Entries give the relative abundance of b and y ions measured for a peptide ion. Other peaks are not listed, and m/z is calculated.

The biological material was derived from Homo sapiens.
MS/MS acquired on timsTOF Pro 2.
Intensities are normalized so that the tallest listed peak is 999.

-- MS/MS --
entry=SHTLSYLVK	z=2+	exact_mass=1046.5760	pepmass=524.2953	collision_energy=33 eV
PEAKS
225.098 = 486 = b2, 326.146 = 560 = b3, 359.265 = 999 = y3, 522.329 = 364 = y4, 526.262 = 479 = b5, 609.361 = 560 = y5
689.325 = 338 = b6, 802.409 = 540 = b7, 823.492 = 351 = y7, 901.478 = 236 = b8

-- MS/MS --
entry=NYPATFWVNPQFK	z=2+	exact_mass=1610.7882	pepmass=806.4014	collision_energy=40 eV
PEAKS
278.114 = 226 = b2, 294.181 = 94 = y2, 375.166 = 160 = b3, 422.240 = 149 = y3, 446.203 = 66 = b4, 519.293 = 812 = y4
547.251 = 178 = b5, 633.336 = 625 = y5, 694.320 = 139 = b6, 732.404 = 728 = y6, 880.399 = 99 = b7, 918.483 = 999 = y7
979.467 = 142 = b8, 1065.552 = 485 = y8, 1093.510 = 56 = b9, 1166.599 = 331 = y9, 1237.636 = 145 = y10, 1318.621 = 37 = b11
1334.689 = 357 = y11, 1465.690 = 23 = b12

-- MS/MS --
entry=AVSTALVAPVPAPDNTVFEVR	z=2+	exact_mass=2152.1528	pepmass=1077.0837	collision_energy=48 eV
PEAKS
430.230 = 999 = b5, 543.314 = 286 = b6, 642.382 = 281 = b7, 713.419 = 454 = b8, 810.472 = 313 = b9, 909.540 = 356 = b10
1076.537 = 243 = y9, 1077.630 = 454 = b12, 1147.574 = 292 = y10, 1244.627 = 308 = y11, 1343.695 = 373 = y12, 1440.748 = 184 = y13
1511.785 = 238 = y14

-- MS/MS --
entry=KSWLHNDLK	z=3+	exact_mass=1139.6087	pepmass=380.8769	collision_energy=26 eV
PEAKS
260.197 = 990 = y2, 326.682 = 799 = b5^2+, 375.224 = 745 = y3, 441.217 = 999 = b7^2+, 489.267 = 418 = y4, 626.326 = 936 = y5
652.357 = 590 = b5, 739.410 = 672 = y6

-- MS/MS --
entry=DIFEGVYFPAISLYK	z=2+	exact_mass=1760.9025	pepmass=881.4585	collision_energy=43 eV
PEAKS
310.176 = 524 = y2, 376.187 = 723 = b3, 423.260 = 298 = y3, 505.229 = 411 = b4, 510.292 = 716 = y4, 562.251 = 680 = b5
623.376 = 680 = y5, 661.319 = 524 = b6, 791.466 = 999 = y7, 824.383 = 276 = b7, 938.535 = 652 = y8, 971.451 = 510 = b8
1101.598 = 496 = y9, 1200.666 = 283 = y10, 1257.688 = 588 = y11, 1339.657 = 418 = b12, 1386.730 = 262 = y12

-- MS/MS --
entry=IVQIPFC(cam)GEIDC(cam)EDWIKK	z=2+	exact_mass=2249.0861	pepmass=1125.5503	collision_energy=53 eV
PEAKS
213.160 = 999 = b2, 341.218 = 629 = b3, 388.292 = 444 = y3, 454.302 = 259 = b4, 551.355 = 674 = b5, 574.371 = 584 = y4
858.454 = 481 = b7, 1093.498 = 407 = y8, 1552.677 = 252 = y12

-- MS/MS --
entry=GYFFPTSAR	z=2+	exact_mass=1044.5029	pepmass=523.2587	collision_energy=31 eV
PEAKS
221.092 = 45 = b2, 246.156 = 76 = y2, 333.188 = 91 = y3, 368.160 = 63 = b3, 434.236 = 102 = y4, 515.229 = 49 = b4
531.289 = 999 = y5, 678.357 = 338 = y6, 825.425 = 226 = y7

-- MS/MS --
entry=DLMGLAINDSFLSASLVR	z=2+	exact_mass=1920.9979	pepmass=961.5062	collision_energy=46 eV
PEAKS
274.187 = 249 = y2, 360.159 = 319 = b3, 387.271 = 331 = y3, 417.180 = 733 = b4, 474.303 = 476 = y4, 530.264 = 707 = b5
545.341 = 105 = y5, 601.301 = 999 = b6, 632.373 = 759 = y6, 714.385 = 327 = b7, 745.457 = 353 = y7, 828.428 = 428 = b8
892.525 = 593 = y8, 943.455 = 218 = b9, 979.557 = 584 = y9, 1030.487 = 270 = b10, 1094.584 = 449 = y10, 1177.556 = 292 = b11
1208.627 = 366 = y11, 1321.711 = 319 = y12, 1392.748 = 323 = y13